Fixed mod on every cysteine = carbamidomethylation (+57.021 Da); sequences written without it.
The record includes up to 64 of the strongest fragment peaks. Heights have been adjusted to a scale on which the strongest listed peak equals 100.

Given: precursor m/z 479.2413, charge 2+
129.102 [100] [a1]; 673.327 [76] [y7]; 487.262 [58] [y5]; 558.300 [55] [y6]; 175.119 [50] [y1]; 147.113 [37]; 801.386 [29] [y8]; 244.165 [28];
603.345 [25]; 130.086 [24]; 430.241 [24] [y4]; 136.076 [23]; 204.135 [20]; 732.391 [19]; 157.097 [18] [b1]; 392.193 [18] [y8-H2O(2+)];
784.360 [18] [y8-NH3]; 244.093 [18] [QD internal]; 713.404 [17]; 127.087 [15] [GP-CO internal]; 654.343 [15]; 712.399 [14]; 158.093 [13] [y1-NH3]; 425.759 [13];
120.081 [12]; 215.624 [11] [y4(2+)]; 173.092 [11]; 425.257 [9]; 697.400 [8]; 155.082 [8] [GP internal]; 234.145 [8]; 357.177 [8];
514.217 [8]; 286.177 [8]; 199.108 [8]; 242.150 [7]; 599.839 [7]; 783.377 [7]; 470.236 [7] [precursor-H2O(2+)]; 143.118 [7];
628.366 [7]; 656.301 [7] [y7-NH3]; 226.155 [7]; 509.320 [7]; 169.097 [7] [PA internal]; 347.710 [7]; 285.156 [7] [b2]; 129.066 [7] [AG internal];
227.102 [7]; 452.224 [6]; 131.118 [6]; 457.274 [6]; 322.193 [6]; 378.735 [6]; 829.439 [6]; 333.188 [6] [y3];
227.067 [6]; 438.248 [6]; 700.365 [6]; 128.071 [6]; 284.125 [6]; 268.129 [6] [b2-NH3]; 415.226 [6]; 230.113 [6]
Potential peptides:
1) [Carbamyl]-IQDAGPASR (0.99)
Modified residues: carbamylation on the N-terminus
Molecular formula: C38H64N14O15
Monoisotopic mass: 956.4676 Da
Error: +0.5 ppm
Intensity explained: 55%
Organism: Homo sapiens

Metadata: The specimen is from Homo sapiens. Sample details: clinical group: histologically normal; time: adult; material: CD4+ T cells; extract: basic reversed-phase peptide fractionation; method: basic reversed-phase fractionation, LTQ Orbitrap Elite; fraction: 08. Peptides were produced with trypsin as the protease. Frag. method: HCD.